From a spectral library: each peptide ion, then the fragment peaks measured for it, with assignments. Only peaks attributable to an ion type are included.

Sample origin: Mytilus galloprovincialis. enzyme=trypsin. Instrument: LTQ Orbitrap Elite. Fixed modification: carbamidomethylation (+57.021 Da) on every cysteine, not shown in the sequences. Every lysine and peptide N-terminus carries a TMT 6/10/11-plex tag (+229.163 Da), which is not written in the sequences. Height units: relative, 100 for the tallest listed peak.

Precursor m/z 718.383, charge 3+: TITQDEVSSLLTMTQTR
<pre>
(101.070, 12%) imm. Q
(102.054, 14%) imm. E
(158.092, 9%) y1-NH3
(175.119, 23%) y1
(205.100, 8%) TM-CO internal
(215.139, 8%) IT internal
(230.170, 22%) cleaved tag
(233.096, 7%) TM internal
(245.077, 10%) DE internal
(258.156, 34%) y2-H2O
(288.157, 6%) SSL internal
(331.218, 30%) b1
(344.146, 7%) DEV internal
(369.187, 9%) y6++
(404.225, 10%) y3
(416.308, 7%) a2
(444.302, 45%) b2
(505.272, 19%) y4
(527.338, 11%) b3-H2O
(545.350, 34%) b3
(636.312, 15%) y5
(655.391, 7%) b4-H2O
(673.406, 18%) b4
(737.359, 50%) y6
(771.405, 6%) b5-NH3
(788.435, 100%) b5
(850.447, 35%) y7
(889.484, 26%) a6
(917.478, 92%) b6
(1016.546, 7%) b7
(1050.555, 7%) y9
(1085.559, 7%) b8-H2O
(1103.573, 7%) b8
(1137.591, 29%) y10
(1172.589, 10%) b9-H2O
</pre>
Posterior probability: 0.99